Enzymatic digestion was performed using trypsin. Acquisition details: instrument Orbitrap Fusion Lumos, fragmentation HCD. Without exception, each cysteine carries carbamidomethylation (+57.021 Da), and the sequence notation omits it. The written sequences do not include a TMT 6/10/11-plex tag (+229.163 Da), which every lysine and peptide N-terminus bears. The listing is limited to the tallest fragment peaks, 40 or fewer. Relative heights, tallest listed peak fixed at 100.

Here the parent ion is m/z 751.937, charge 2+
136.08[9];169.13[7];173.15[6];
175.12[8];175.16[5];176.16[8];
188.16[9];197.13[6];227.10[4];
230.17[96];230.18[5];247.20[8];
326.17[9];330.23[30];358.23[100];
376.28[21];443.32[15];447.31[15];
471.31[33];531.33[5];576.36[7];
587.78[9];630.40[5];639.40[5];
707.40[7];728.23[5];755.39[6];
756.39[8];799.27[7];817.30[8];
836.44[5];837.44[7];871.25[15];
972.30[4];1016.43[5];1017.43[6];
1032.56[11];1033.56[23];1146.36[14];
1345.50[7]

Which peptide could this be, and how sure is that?
QIPVEMEAK [0.99]

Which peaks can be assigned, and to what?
{"169.13": "internal-PV-28", "197.13": "internal-PV", "230.17": "intact tag", "326.17": "internal-PVE", "330.23": "a1", "358.23": "b1", "376.28": "y1", "443.32": "a2", "447.31": "y2", "471.31": "b2", "576.36": "y3", "707.40": "y4", "836.44": "y5", "1032.56": "y7"}

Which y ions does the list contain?
y1, y2, y3, y4, y5 and y7.

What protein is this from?
Utrophin (A0A4X1VQ13), residues 681 to 689 (not unique: other genes encoding it, 27).

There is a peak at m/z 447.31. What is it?
Ion: y2. m/z: 447.31. Corresponds to the last 2 residues (AK), charge 1+.

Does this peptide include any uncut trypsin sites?
It has none.